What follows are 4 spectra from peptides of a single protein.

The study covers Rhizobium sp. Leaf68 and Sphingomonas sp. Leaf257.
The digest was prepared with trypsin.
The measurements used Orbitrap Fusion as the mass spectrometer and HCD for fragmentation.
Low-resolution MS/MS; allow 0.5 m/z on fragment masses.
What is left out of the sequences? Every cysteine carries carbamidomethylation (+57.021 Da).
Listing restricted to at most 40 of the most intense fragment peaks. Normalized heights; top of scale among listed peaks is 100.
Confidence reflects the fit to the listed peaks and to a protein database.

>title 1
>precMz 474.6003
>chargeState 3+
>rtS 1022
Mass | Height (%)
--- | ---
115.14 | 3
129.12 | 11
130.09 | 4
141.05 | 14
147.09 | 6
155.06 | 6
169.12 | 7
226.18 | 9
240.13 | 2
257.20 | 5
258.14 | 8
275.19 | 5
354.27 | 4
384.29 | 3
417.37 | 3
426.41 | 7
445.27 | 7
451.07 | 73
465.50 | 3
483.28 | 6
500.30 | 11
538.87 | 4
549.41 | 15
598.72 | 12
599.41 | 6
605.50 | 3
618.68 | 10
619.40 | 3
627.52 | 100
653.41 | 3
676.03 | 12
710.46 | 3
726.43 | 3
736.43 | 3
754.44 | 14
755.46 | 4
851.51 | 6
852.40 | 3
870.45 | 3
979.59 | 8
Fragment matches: 147.09 y(1); 275.19 y(2); 500.30 y(4); 870.45 y(8); 549.41 y(10)²⁺; 598.72 y(11)²⁺; 627.52 y(12)²⁺; 676.03 y(13)²⁺; 451.07 y(13)³⁺; 169.12 b(2); 226.18 b(3); 129.12 y(1)-H2O; 257.20 y(2)-H2O; 258.14 y(2)-NH3; 483.28 y(4)-NH3; 141.05 a(2); 618.68 y(12)-H2O²⁺ or y(12)-NH3²⁺
Putative peptide: APGVARPTATPQQK (secure)

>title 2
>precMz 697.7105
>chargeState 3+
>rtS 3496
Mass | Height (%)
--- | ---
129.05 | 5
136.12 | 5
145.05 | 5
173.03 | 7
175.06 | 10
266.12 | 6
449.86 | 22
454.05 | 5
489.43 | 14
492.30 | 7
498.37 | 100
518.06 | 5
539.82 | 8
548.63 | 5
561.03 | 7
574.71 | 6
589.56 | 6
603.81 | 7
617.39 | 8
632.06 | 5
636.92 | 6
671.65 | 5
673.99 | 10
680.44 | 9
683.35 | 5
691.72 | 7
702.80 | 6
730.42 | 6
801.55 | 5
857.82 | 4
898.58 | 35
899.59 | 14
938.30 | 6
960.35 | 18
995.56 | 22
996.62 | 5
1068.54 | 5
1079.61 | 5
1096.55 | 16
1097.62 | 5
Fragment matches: 175.06 y(1); 617.39 y(5); 730.42 y(6); 801.55 y(7); 898.58 y(8); 449.86 y(8)²⁺; 960.35 y(17)²⁺; 673.99 y(18)³⁺; 173.03 b(2); 636.92 b(12)-H2O²⁺; 145.05 a(2); 498.37 b(9)²⁺ or y(9)²⁺; 995.56 y(9) or b(9); 1096.55 b(10) or y(10); 691.72 prec-H2O³⁺; 136.12 imm. Y; 899.59 y(8)+i
Putative peptide: ATGFMRPAYTPPALQSVKR (secure)

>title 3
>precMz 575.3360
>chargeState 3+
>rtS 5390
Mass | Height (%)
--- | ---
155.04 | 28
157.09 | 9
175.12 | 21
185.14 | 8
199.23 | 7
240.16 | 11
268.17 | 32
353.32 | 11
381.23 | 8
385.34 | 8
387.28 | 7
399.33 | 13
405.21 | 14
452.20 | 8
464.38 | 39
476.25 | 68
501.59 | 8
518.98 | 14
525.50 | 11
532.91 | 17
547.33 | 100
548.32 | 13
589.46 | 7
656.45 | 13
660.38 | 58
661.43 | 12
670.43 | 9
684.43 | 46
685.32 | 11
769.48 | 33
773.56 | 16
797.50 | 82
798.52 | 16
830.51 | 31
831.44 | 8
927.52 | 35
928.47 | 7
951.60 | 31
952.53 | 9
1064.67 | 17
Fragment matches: 175.12 y(1); 405.21 y(3); 476.25 y(4); 547.33 y(5); 660.38 y(6); 773.56 y(7); 830.51 y(8); 927.52 y(9); 464.38 y(9)²⁺; 684.43 b(6); 797.50 b(7); 399.33 b(7)²⁺; 951.60 b(9); 1064.67 b(10); 532.91 b(10)²⁺; 589.46 b(11)²⁺; 157.09 y(1)-H2O; 656.45 a(6); 769.48 a(7); 548.32 y(5)+i; 661.43 y(6)+i; 685.32 b(6)+i; 798.52 b(7)+i; 831.44 y(8)+i; 928.47 y(9)+i; 952.53 b(9)+i
Putative peptide: VMRPSLLPGLLAATER (secure)

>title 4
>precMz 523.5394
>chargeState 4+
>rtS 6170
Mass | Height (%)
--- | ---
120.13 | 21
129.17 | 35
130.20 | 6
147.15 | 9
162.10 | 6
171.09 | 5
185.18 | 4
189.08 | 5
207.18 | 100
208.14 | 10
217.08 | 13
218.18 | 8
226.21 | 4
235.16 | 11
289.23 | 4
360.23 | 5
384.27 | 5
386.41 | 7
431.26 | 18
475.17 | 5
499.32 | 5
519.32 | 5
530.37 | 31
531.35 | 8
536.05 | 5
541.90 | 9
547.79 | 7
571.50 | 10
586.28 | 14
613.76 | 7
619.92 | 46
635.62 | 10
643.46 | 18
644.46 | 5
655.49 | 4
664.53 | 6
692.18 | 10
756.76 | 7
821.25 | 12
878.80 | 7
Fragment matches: 147.15 y(1); 289.23 y(3); 360.23 y(4); 431.26 y(5); 530.37 y(6); 643.46 y(7); 386.41 y(8)²⁺; 536.05 y(11)²⁺; 571.50 y(12)²⁺; 635.62 y(13)²⁺; 692.18 y(14)²⁺; 756.76 y(15)²⁺; 821.25 y(16)²⁺; 878.80 y(17)²⁺; 586.28 y(17)³⁺; 619.92 y(18)³⁺; 235.16 b(2); 129.17 y(1)-H2O; 207.18 a(2); 120.13 imm. F; 531.35 y(6)+i; 644.46 y(7)+i
Putative peptide: SFTDEELKAIADKIVAAAAK (secure)

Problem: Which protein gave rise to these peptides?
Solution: Phenylalanine--tRNA ligase beta subunit (pheT, A0ABU5LQX9, Sphingomonas sanguinis).

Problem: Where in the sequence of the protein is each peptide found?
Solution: APGVARPTATPQQK (475-488), VMRPSLLPGLLAATER (536-551), ATGFMRPAYTPPALQSVKR (683-701), SFTDEELKAIADKIVAAAAK (761-780).

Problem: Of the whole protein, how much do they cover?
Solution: 69 of the 787 residues, or 9%.